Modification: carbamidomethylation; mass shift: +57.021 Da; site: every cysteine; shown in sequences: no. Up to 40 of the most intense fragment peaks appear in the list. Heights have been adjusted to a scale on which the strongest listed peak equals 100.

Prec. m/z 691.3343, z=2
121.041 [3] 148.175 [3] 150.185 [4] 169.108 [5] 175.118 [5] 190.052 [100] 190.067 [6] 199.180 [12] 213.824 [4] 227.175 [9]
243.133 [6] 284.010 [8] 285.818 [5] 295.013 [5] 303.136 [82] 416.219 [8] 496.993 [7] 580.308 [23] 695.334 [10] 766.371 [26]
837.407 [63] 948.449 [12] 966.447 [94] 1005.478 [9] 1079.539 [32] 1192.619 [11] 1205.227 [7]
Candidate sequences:
#1 [+42.0106]-M[+15.9949]LLEAADYLER [firm]
Modifications: acetylation on the N-terminus and oxidation on M1 | Molecular formula: C60H96N14O21S | Theoretical neutral mass: 1380.6595 Da | Share of listed intensity explained: 86% | Bonds covered: 8 of 10 | Protein match: Max dimerization protein 1 (MXD1, Q05195) | Observed mass: 1380.654 Da
Peak assignments: 175.118 is y1; 580.308 is y4; 695.334 is y5; 766.371 is y6; 837.407 is y7; 966.447 is y8; 1079.539 is y9; 1192.619 is y10; 190.052 is b1; 303.136 is b2; 416.219 is b3; 199.180 is int. LL-CO; 227.175 is int. LL; 243.133 is int. LE

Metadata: The sample is from Homo sapiens. Fragmentation type: HCD.